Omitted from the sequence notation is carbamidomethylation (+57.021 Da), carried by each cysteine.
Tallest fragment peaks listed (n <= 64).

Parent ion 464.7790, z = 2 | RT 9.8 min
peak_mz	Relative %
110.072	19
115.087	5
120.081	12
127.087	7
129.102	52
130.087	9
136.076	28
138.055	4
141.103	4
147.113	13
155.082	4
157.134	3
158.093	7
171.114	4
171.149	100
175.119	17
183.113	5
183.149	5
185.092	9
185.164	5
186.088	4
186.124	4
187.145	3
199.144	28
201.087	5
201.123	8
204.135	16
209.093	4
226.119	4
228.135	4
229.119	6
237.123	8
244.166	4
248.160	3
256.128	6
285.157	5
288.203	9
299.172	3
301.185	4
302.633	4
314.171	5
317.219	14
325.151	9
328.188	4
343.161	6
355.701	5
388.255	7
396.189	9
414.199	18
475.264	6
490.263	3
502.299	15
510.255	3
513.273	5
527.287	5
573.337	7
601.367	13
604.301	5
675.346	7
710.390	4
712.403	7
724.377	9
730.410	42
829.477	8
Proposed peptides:
1. VVEVNALGK [99%]
Elemental formula: C41H73N11O13
Error: +4.9 ppm
Intensity explained: 61%
Source protein: 5-methyltetrahydropteroyltriglutamate--homocysteine S-methyltransferase (LOC100824461, I1GPV3)
Measured neutral mass: 927.543 Da
Fragment assignments: y1 (147.113); y2 (204.135); y3 (317.219); y4 (388.255); y5 (502.299); y6 (601.367); y6++ (301.185); y7 (730.410); y8 (829.477); b2 (199.144); b3 (328.188); y1-H2O (129.102); y1-NH3 (130.087); y2-H2O (186.124); y7-H2O (712.403); a2 (171.149); int(NA-CO) (158.093); int(LG) (171.114); int(NA) (186.088); int(VE-CO) (201.123); int(VE) (229.119); int(VNA) (285.157); int(NAL) (299.172); int(EVN-H2O) (325.151); int(EVN) (343.161); int(EVNA) (414.199)

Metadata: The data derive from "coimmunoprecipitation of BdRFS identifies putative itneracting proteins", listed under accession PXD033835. The sample analysed here came from Brachypodium distachyon. The protein sample was treated with trypsin for digestion. Run on Q Exactive HF, fragmented with HCD.